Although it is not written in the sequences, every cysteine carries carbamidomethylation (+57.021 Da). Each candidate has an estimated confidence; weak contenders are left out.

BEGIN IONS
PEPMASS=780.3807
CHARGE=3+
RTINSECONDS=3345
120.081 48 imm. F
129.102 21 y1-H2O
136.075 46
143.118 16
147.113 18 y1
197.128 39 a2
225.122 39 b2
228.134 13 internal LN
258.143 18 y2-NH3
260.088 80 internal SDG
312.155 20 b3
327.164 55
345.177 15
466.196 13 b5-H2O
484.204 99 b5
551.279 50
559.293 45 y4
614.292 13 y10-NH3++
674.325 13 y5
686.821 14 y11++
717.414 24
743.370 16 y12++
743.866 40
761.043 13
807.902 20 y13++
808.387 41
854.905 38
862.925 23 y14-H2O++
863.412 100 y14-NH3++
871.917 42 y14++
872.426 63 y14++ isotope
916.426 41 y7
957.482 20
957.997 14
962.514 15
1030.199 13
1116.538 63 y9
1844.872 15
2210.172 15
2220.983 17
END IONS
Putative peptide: [Gln->pyro-Glu]-QLSDGIQELQQSLNQDFHQK (very high)
Elemental formula: C100H155N29O36 | Monoisotopic mass: 2338.1190 Da | Matched intensity: 66% | Bonds covered: 12 of 19 | Protein: Kinetochore protein Nuf2 (NUF2, Q9BZD4) | Taxon: Homo sapiens | Residues the ladder does not order: Q1-L2, D4-G5, S12-L13, N14-Q15, F17-Q19

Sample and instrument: The biological material was derived from Homo sapiens. The protein sample was treated with trypsin for digestion. The peptide ions were fragmented by HCD.